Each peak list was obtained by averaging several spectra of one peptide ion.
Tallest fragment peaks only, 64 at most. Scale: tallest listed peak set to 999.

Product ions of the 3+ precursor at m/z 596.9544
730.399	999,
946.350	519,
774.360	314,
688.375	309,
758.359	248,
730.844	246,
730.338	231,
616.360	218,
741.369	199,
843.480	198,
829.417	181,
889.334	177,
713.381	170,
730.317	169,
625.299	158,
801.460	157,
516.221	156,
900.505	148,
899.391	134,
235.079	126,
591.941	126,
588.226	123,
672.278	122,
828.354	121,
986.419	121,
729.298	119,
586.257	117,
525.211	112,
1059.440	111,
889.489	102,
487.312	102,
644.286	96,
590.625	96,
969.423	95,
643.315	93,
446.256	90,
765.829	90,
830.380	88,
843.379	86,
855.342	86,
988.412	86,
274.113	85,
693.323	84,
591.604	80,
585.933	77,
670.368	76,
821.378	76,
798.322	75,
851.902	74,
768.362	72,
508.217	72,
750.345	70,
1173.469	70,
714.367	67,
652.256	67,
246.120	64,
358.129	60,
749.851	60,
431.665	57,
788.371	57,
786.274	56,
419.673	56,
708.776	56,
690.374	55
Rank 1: SWNHFGC(cam)GINENLIK
Match confidence: firm
Elemental formula: C79H117N23O23S; Monoisotopic mass: 1787.8413 Da; Share of listed intensity explained: 43%; Backbone bonds with an ion: 10 of 14
Interpreted peaks: y(4) 487.312, y(5) 616.360, y(6) 730.399, y(7) 843.480, y(8) 900.505, y(13)(2+) 758.359, b(2) 274.113, b(4) 525.211, b(5) 672.278, b(6) 729.298, b(7) 889.334, b(8) 946.350, b(9) 1059.440, b(10) 1173.469, b(12)(2+) 708.776, y(6)-NH3 713.381, y(13)-NH3(2+) 749.851, a(2) 246.120, a(5) 644.286, int(NEN) 358.129, y(13)-NH3(2+) 13C 750.345

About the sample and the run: The sample was sourced from Zea mays. Fragmented by CID.